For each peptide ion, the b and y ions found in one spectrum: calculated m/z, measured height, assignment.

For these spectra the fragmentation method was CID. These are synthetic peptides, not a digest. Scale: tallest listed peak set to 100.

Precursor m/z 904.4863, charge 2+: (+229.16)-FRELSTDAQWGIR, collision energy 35
- 345.224 = 2 y3
- 377.239 = 2 b1
- 531.304 = 2 y4
- 533.340 = 3 b2
- 539.790 = 5 b7++
- 639.338 = 6 b9++
- 659.362 = 2 y5
- 662.382 = 3 b3
- 716.371 = 3 y12++
- 730.399 = 100 y6
- 732.378 = 6 b10++
- 760.888 = 10 b11++
- 775.466 = 2 b4
- 817.430 = 7 b12++
- 845.426 = 5 y7
- 862.498 = 3 b5
- 946.474 = 3 y8
- 963.546 = 2 b6
- 1033.506 = 4 y9
- 1078.573 = 85 b7
- 1146.590 = 7 y10
- 1149.610 = 2 b8
- 1275.633 = 7 y11
- 1277.669 = 5 b9
- 1463.748 = 2 b10
- 1520.770 = 2 b11
- 1633.854 = 6 b12

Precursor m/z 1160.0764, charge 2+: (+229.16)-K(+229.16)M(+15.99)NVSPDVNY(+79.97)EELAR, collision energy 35
- 359.240 = 6 y3
- 488.283 = 7 y4
- 587.428 = 19 b1
- 617.325 = 7 y5
- 643.277 = 1 y10++
- 673.381 = 3 b8++
- 730.403 = 7 b9++
- 734.464 = 9 b2
- 736.327 = 11 y12++
- 848.506 = 10 b3
- 851.917 = 4 b10++
- 860.355 = 24 y6
- 916.439 = 5 b11++
- 947.575 = 29 b4
- 974.398 = 10 y7
- 980.960 = 3 b12++
- 1034.607 = 42 b5
- 1037.502 = 6 b13++
- 1073.021 = 16 b14++
- 1073.466 = 100 y8
- 1131.660 = 8 b6
- 1188.493 = 11 y9
- 1246.687 = 44 b7
- 1285.546 = 32 y10
- 1345.755 = 6 b8
- 1372.578 = 86 y11
- 1459.798 = 3 b9
- 1471.646 = 7 y12
- 1585.689 = 9 y13
- 1702.828 = 1 b10
- 1732.725 = 3 y14
- 1831.870 = 3 b11
- 1960.913 = 3 b12

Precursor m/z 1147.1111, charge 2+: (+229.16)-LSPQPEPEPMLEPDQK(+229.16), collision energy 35
- 343.254 = 8 b1
- 376.276 = 9 y1
- 430.286 = 26 b2
- 504.334 = 68 y2
- 527.339 = 1 b3
- 593.821 = 8 y8++
- 619.361 = 2 y3
- 655.398 = 45 b4
- 706.868 = 8 y10++
- 716.414 = 100 y4
- 752.450 = 2 b5
- 819.916 = 19 y12++
- 845.457 = 19 y5
- 881.493 = 65 b6
- 883.945 = 2 y13++
- 932.472 = 21 y14++
- 958.541 = 18 y6
- 975.988 = 19 y15++
- 978.546 = 2 b7
- 1089.581 = 4 y7
- 1107.588 = 55 b8
- 1186.634 = 66 y8
- 1315.677 = 2 y9
- 1335.682 = 9 b10
- 1412.729 = 66 y10
- 1448.766 = 15 b11
- 1541.772 = 1 y11
- 1577.808 = 50 b12
- 1638.825 = 48 y12
- 1789.888 = 42 b14
- 1863.936 = 21 y14
- 1917.947 = 6 b15
- 1950.968 = 5 y15

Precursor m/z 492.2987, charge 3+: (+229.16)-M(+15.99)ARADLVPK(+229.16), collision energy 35
- 395.708 = 100 b5++
- 452.250 = 22 b6++
- 473.328 = 56 y2
- 501.784 = 22 b7++
- 685.481 = 44 y4

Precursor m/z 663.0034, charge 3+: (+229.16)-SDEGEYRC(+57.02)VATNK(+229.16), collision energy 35
- 317.202 = 1 b1
- 376.276 = 4 y1
- 432.229 = 10 b2
- 490.319 = 3 y2
- 533.754 = 6 b7++
- 561.272 = 5 b3
- 591.366 = 5 y3
- 613.769 = 100 b8++
- 618.293 = 3 b4
- 620.837 = 41 y8++
- 698.822 = 2 b10++
- 713.869 = 11 y10++
- 747.336 = 22 b5
- 749.346 = 1 b11++
- 761.472 = 3 y5
- 778.390 = 12 y11++
- 806.367 = 4 b12++
- 835.904 = 2 y12++
- 910.399 = 1 b6
- 921.503 = 4 y6

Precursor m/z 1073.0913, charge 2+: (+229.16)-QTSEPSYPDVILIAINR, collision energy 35
- 358.229 = 11 b1
- 402.246 = 1 y3
- 459.276 = 9 b2
- 473.283 = 7 y4
- 546.308 = 13 b3
- 586.367 = 4 y5
- 675.351 = 61 b4
- 699.451 = 8 y6
- 772.404 = 4 b5
- 812.535 = 6 y7
- 859.436 = 8 b6
- 894.481 = 2 y16++
- 911.604 = 43 y8
- 1022.499 = 25 b7
- 1026.631 = 2 y9
- 1123.683 = 33 y10
- 1234.579 = 25 b9
- 1286.747 = 7 y11
- 1333.647 = 7 b10
- 1373.779 = 5 y12
- 1446.731 = 7 b11
- 1470.832 = 100 y13
- 1559.815 = 7 b12
- 1599.874 = 8 y14
- 1672.900 = 8 b13
- 1686.906 = 10 y15
- 1743.937 = 3 b14
- 1787.954 = 17 y16
- 1857.021 = 2 b15
- 1971.064 = 3 b16

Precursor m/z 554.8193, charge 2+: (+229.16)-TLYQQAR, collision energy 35
- 175.119 = 25 y1
- 246.156 = 6 y2
- 251.640 = 1 y4++
- 331.218 = 33 b1
- 374.215 = 17 y3
- 389.714 = 3 y6++
- 444.302 = 70 b2
- 502.273 = 18 y4
- 607.365 = 100 b3
- 665.337 = 51 y5
- 735.424 = 76 b4
- 778.421 = 70 y6
- 863.482 = 62 b5
- 934.520 = 52 b6

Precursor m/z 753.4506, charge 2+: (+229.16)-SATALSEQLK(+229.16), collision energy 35
- 317.202 = 21 b1
- 376.276 = 50 y1
- 388.239 = 25 b2
- 489.287 = 70 b3
- 559.835 = 4 y8++
- 560.324 = 70 b4
- 617.418 = 54 y3
- 673.408 = 72 b5
- 746.461 = 12 y4
- 760.440 = 14 b6
- 833.493 = 100 y5
- 889.483 = 37 b7
- 946.577 = 52 y6
- 1017.614 = 81 y7
- 1118.662 = 36 y8
- 1130.625 = 33 b9
- 1189.699 = 21 y9